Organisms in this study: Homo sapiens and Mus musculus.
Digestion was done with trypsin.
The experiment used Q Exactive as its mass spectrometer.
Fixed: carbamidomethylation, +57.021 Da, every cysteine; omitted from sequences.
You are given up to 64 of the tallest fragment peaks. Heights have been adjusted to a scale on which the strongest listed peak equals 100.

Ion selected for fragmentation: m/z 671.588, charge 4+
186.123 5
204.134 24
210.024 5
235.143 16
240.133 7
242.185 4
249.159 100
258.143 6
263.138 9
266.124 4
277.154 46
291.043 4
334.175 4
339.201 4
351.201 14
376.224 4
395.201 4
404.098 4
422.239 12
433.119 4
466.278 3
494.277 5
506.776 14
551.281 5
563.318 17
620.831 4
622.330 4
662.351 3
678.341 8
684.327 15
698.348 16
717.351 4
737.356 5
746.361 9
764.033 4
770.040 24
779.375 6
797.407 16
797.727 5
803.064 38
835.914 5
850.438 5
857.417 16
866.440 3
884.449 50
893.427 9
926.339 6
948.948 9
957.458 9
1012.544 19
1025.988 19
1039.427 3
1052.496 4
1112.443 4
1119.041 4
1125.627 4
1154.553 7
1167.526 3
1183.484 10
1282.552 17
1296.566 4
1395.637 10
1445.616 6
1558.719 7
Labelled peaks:
y2-H2O	186.123
y2	204.134
internal-YV-CO	235.143
internal-VAS-H2O	240.133
internal-IK	242.185
a2	249.159
internal-VAS	258.143
internal-YV	263.138
internal-HQ	266.124
b2	277.154
y3-NH3	334.175
y3	351.201
b3	376.224
internal-ASVH	395.201
y4	422.239
internal-SDDD	433.119
y9(2+)	506.776
y5	551.281
y10(2+)	563.318
y11(2+)	620.831
y12(2+)	678.341
y18(3+)	684.327
y6	698.348
y19(3+)	717.351
y20(3+)	746.361
y21(3+)	770.040
y14(2+)	779.375
y22(3+)	803.064
y15(2+)	835.914
y23(3+)	857.417
y8-H2O	866.440
y8	884.449
y16(2+)	893.427
y17-NH3(2+)	948.948
y17(2+)	957.458
y9	1012.544
y18(2+)	1025.988
y20(2+)	1119.041
y10	1125.627
y21(2+)	1154.553
Ranking:
1. IYVASVHQDLSDDDIKSVFEAFGK (confident, 99%)
Molecular formula: C121H183N29O40 | Theoretical neutral mass: 2682.3177 Da | Matched intensity: 80% | Bond coverage: 20 of 23 | Measured neutral mass: 2682.323 Da | Order not shown by the fragments: S11-D12, S17-V18, G23-K24